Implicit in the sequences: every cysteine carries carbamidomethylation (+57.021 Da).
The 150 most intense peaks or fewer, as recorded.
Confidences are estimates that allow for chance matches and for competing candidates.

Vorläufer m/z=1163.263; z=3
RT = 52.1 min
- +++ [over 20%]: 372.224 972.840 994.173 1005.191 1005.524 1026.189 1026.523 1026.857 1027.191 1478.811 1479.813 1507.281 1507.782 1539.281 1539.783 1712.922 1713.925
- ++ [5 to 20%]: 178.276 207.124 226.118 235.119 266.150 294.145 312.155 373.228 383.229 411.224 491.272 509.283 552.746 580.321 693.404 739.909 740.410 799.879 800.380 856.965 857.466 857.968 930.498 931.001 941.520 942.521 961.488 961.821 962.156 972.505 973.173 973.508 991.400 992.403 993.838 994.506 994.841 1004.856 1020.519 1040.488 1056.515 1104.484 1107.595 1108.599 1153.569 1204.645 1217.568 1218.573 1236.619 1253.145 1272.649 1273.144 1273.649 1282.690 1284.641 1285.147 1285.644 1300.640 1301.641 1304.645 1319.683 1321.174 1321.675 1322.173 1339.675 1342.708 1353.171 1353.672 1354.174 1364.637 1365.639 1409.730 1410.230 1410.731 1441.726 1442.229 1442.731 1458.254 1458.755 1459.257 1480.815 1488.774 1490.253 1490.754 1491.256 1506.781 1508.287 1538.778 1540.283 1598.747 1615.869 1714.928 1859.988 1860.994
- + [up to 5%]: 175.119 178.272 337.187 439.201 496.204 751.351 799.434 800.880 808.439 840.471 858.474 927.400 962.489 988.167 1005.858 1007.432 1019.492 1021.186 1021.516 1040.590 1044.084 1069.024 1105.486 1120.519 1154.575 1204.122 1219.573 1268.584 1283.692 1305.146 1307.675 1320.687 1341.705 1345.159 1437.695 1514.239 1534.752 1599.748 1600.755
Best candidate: QTVVPPPMCTYQLLFPHPVNQVTFLAHPQK 0.90
Formula: C162H247N41O41S2
Calculated monoisotopic mass: 3486.7945 Da
Share of listed intensity explained: 25%
Cleavages seen: 13 of 29
Observed mass: 3486.767 Da
Order taken from the database: Q1-M8, C9-L14, P18-V19, N20-Q21, P28-K30
Ion assignments: 312.155 is b_3-NH3+, 372.224 is y_3+, 373.228 is y_3+ 13C, 411.224 is b_4-NH3+, 491.272 is y_4-H2O+, 509.283 is y_4+, 580.321 is y_5+, 693.404 is y_6+, 739.909 is y_13++, 740.410 is y_13++ 13C, 799.434 is y_14-H2O++, 808.439 is y_14++, 840.471 is y_7+, 856.965 is y_15++, 857.466 is y_15++ 13C, 857.968 is y_15++ 13C2, 858.474 is y_15++ 13C3, 930.498 is y_16++, 931.001 is y_16++ 13C, 941.520 is y_8+, 942.521 is y_8+ 13C, 1040.590 is y_9+, 1282.690 is y_11+, 1283.692 is y_11+ 13C, 1319.683 is y_22++, 1478.811 is y_13+, 1479.813 is y_13+ 13C, 1480.815 is y_13+ 13C2, 1490.253 is b_26++, 1490.754 is b_26++ 13C, 1491.256 is b_26++ 13C2, 1615.869 is y_14+, 1712.922 is y_15+, 1713.925 is y_15+ 13C, 1714.928 is y_15+ 13C2, 1859.988 is y_16+, 1860.994 is y_16+ 13C

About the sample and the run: enzyme=trypsin. Run on Orbitrap Fusion Lumos.